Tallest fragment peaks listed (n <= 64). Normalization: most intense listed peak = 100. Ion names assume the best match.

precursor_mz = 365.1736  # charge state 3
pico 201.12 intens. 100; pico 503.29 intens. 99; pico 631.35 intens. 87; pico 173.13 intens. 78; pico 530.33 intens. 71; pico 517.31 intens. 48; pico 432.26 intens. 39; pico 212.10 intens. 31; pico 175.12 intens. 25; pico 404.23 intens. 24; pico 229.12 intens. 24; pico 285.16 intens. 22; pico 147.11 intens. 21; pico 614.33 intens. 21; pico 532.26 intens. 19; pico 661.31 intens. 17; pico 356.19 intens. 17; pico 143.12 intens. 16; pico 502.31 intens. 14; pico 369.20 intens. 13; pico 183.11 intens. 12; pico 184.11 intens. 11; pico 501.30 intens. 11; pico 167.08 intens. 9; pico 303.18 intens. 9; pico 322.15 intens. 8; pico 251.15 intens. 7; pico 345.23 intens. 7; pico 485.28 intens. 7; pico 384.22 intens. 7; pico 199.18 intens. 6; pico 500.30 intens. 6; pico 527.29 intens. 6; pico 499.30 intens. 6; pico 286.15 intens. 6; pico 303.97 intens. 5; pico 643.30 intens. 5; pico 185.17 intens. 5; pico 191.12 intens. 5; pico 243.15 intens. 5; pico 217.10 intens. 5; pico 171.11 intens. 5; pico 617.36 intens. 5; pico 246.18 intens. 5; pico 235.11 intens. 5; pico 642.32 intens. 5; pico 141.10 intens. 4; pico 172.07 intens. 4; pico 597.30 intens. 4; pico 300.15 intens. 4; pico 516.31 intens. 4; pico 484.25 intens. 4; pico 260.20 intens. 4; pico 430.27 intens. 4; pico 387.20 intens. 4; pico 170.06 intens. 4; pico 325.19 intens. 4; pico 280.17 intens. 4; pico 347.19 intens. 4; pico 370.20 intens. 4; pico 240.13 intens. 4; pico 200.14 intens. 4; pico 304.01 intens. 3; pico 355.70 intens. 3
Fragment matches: y(1) = 175.12 | y(4) = 532.26 | y(5) = 661.31 | y(3) = 369.20 | y(5)-H2O(2+) = 322.15 | y(5)-H2O = 643.30 | a(2) = 235.11
Rank 1: FDGLEYGHR, probability 0.90
Modifications: none | Error: +0.1 ppm | Share of listed intensity explained: 9% | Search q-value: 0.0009 | Stretches of unproven order: F1-L4, G7-H8

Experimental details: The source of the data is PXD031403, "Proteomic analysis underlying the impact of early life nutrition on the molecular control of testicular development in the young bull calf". The sample analysed here came from Bos taurus. The sample: material: testes parenchyma. The proteins were cleaved with trypsin. How were the spectra acquired? On Q Exactive, using HCD.